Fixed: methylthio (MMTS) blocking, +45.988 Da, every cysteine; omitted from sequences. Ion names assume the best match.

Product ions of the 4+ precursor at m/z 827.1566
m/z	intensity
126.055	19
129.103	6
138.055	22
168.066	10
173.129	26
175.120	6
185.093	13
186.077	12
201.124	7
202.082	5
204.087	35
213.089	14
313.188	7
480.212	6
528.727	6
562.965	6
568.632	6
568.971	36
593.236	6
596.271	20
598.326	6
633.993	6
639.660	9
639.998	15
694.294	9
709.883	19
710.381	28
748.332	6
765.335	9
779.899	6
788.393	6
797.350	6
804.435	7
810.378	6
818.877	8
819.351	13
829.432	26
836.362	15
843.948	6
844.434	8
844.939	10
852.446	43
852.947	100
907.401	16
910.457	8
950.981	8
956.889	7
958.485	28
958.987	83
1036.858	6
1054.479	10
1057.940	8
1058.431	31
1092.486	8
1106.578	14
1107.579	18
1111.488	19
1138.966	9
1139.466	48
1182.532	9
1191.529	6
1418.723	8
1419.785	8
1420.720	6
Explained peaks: {"a2": 173.129, "y1": 175.120, "b2": 201.124, "y15^3": 568.632, "y12^2": 709.883, "y12^2 M+1": 710.381, "y15^2": 852.446, "y17^2": 958.485, "y9": 1106.578, "y9 M+1": 1107.579}
Peptide candidates:
- SLPSSSTTNTNSNVPDPSTPSKPNLEVNHQR, probability 60%

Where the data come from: The sample was sourced from Saccharomyces cerevisiae. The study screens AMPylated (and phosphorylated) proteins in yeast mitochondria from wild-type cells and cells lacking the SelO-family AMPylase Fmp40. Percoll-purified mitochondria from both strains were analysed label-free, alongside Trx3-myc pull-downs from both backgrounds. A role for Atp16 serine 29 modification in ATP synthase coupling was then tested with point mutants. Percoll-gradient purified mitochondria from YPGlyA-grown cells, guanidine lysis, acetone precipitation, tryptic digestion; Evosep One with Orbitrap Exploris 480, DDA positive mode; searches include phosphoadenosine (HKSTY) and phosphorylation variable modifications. The sample: material: mitochondria; method: Orbitrap Exploris 480, DDA positive mode. Digestion protease: trypsin.